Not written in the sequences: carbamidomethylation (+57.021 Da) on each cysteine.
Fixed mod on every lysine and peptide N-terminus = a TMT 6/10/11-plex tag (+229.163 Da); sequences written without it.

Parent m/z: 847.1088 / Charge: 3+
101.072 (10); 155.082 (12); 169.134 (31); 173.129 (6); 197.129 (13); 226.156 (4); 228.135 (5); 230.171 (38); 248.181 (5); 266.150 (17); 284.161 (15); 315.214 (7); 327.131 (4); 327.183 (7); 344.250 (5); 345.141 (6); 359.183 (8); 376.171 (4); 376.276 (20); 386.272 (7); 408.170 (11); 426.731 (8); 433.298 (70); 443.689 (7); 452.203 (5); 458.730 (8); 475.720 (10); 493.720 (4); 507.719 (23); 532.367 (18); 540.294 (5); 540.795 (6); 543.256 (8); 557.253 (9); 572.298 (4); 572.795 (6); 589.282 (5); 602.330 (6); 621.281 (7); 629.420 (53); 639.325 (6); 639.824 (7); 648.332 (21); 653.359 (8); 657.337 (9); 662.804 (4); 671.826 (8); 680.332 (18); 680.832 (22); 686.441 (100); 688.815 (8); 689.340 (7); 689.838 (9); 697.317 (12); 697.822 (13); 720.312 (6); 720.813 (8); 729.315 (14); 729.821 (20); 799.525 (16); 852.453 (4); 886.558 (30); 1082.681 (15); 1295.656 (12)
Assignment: RM(ox)S(ph)DAQVQTDPVSIGPVGK 0.99
PTMs: oxidation on M2 and phosphorylation on S3
Share of listed intensity explained: 76%
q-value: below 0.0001
From protein: Breast carcinoma-amplified sequence 1 homolog (Bcas1, Q80YN3)
Taxon: Mus musculus
Neutral mass: 2538.305 Da
Residues the ladder does not order: M2-D4, T9-D10, P11-V12
Peaks accounted for:
101.07	immonium Q
155.08	int. GP
169.13	int. PV-CO
197.13	int. PV
228.14	int. QV
230.17	cleaved tag
266.15	int. PVS-H2O
284.16	int. PVS
315.21	y4++
327.13	int. QTD-H2O
345.14	int. QTD
359.18	b4-H3PO4++
376.28	y1
386.27	b1
408.17	b4++
433.30	y2
443.69	b5++
458.73	b6-H3PO4++
507.72	b6++
532.37	y3
557.25	b7++
572.30	b8-H3PO4++
572.80	b8-H3PO4++ isotope
602.33	b3-H3PO4
621.28	b8++
629.42	y4
662.80	b9-H2O++
680.33	b10-H3PO4++
680.83	b10-H3PO4++ isotope
686.44	y5
720.31	b10-H2O++
720.81	b10-NH3++
729.32	b10++
729.82	b10++ isotope
799.53	y6
886.56	y7
1082.68	y9

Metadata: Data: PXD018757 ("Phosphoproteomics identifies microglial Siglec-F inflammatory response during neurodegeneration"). Sample origin: Mus musculus. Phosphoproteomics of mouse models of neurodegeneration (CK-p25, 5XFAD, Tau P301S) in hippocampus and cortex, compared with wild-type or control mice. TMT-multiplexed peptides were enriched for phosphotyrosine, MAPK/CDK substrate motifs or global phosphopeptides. Proteolysis was carried out with trypsin. Which fragmentation method? HCD.